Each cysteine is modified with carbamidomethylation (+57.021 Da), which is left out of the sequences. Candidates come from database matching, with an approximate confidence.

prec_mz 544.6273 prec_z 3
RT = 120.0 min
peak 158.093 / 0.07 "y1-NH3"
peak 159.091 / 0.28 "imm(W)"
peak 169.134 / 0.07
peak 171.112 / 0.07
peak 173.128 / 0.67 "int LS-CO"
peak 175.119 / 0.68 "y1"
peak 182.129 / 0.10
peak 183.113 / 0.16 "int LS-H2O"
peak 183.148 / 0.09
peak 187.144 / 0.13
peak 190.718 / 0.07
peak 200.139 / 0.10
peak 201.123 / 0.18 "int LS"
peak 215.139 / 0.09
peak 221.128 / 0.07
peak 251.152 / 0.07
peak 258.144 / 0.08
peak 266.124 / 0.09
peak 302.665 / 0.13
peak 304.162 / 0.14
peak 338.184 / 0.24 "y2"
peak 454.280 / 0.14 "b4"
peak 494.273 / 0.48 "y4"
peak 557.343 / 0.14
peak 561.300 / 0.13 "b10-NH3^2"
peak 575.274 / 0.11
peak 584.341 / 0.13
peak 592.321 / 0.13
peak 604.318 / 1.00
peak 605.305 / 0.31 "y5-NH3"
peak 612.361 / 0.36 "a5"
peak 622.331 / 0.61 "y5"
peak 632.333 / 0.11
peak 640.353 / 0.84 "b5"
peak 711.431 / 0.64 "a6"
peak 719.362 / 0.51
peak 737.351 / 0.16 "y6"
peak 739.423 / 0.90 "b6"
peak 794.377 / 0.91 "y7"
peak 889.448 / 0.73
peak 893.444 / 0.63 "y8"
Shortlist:
- RPLSWVVGDQGVYR, probability 99%
PTMs: none; Chemical formula: C74H114N22O20; Monoisotopic mass: 1630.8580 Da; Share of listed intensity explained: 67%; Protein match: NADH-quinone oxidoreductase subunit B (nuoB, Q9I0K0); Residues: 186-199; Protein's organism: Pseudomonas aeruginosa; Precursor neutral mass: 1630.860 Da; Stretches of unproven order: R1-S4, G11-V12

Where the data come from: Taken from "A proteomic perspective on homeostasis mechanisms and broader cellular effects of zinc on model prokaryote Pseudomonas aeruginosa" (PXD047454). Source organism: Pseudomonas aeruginosa PAO1. Proteins were digested with trypsin. The data come from Q Exactive.